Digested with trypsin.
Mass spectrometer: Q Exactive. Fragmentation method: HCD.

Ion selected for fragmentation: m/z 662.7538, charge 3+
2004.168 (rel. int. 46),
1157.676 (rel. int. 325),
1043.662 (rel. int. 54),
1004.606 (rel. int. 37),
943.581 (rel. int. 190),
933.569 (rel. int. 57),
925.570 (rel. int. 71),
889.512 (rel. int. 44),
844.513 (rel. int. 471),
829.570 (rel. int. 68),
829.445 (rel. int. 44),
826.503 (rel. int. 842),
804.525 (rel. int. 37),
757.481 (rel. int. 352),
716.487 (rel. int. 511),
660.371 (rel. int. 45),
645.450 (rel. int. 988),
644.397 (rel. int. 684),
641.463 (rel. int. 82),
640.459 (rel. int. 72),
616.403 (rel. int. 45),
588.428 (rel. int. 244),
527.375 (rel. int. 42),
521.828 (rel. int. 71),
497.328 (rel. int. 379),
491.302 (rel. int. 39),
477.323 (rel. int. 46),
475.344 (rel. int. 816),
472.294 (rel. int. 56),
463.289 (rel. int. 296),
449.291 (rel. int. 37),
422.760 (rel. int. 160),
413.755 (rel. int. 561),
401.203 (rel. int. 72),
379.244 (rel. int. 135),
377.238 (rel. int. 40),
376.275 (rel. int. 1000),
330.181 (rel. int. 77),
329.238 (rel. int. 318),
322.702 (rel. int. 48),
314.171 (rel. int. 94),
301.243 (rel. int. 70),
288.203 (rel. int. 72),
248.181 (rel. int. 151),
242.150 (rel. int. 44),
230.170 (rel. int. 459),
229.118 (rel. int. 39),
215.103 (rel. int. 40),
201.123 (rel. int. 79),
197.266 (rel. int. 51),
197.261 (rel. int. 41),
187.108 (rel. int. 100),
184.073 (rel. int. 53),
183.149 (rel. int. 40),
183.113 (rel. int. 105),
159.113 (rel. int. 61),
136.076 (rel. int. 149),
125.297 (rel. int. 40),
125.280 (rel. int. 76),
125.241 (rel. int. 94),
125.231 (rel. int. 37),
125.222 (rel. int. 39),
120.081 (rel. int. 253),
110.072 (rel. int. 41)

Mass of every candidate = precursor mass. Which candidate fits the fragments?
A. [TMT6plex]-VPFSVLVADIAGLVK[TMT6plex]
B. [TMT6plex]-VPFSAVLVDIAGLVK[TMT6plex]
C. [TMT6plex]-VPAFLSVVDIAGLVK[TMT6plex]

Answer: C
Ion matches (b and y): 8 for A, 10 for B and 14 for C.

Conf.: 99%
Peaks accounted for:
mz,ion
376.275,y1+
475.344,y2+
588.428,y3+
645.450,y4+
716.487,y5+
829.570,y6+
1043.662,y8+
329.238,b1+
497.328,b3+
644.397,b4+
757.481,b5+
844.513,b6+
943.581,b7+
1157.676,b9+
826.503,b6-H2O+
925.570,b7-H2O+
301.243,a1+
616.403,a4+
159.113,int. SV-CO
183.113,int. LS-H2O
187.108,int. SV
201.123,int. LS
215.103,int. VD
229.118,int. DI
242.150,int. IAG
314.171,int. VVD
401.203,int. SVVD
120.081,immonium F
230.170,intact tag